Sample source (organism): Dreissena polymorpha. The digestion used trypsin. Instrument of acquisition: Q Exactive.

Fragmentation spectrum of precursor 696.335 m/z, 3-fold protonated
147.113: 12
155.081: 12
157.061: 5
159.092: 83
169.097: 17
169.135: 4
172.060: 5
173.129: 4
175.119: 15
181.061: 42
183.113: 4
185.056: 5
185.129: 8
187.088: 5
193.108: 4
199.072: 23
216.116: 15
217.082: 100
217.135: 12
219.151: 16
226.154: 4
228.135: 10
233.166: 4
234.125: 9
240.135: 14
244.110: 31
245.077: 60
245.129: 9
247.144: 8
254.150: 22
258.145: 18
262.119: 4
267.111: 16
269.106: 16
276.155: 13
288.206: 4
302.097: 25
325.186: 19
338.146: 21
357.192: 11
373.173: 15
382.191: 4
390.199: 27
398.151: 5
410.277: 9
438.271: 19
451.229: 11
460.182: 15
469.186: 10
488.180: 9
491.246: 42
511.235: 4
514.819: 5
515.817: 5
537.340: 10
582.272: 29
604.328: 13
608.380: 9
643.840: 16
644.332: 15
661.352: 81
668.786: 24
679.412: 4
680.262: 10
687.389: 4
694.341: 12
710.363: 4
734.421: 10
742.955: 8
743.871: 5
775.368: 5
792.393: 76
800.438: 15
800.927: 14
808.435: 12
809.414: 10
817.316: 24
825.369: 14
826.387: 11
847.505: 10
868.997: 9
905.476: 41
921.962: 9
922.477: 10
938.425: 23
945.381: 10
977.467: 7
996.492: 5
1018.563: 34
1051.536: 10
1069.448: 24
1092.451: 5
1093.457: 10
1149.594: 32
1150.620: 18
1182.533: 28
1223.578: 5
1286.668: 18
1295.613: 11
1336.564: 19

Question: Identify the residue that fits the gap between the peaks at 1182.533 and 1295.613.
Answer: The step is 113.080; leucine or isoleucine (L/I) has residue mass 113.084 and matches it.

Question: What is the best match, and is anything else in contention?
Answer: DEGWLAEHMLIMGLTNEK, probability 99%

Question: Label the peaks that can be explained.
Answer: 147.11 = y1, 159.09 = Imm-W, 185.13 = int(LA), 187.09 = y3-NH3²⁺, 217.08 = a2, 244.11 = int(GW), 245.08 = b2, 258.15 = y2-H2O, 267.11 = int(EH), 269.11 = int(HM), 276.16 = y2, 302.10 = b3, 338.15 = int(AEH), 357.19 = int(GWL), 373.17 = y3-NH3, 382.19 = int(HML), 390.20 = y3, 398.15 = int(EHM), 451.23 = int(LAEH), 460.18 = a4, 469.19 = int(AEHM), 488.18 = b4, 491.25 = y4, 511.24 = int(EHML), 604.33 = y5, 643.84 = y11²⁺, 644.33 = y6-NH3, 661.35 = y6, 743.87 = y13²⁺, 775.37 = y7-NH3, 792.39 = y7, 905.48 = y8, 921.96 = y16²⁺, 977.47 = y17-H2O²⁺, 1018.56 = y9, 1069.45 = b9, 1149.59 = y10, 1182.53 = b10, 1286.67 = y11, 1295.61 = b11

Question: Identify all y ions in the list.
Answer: y1, y2, y3, y4, y5, y6, y7, y8, y9, y10, y11, y13 and y16.

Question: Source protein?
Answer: phosphoenolpyruvate carboxykinase (GTP) (DPMN_174514, A0A9D4E6I1), residues 277 to 294.

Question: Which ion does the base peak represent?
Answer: m/z 217.082, ion a2, the first 2 residues (DE), charge 1+, minus CO.

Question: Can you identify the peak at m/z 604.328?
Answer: m/z 604.328 represents y5, namely the last 5 residues (LTNEK), charge 1+.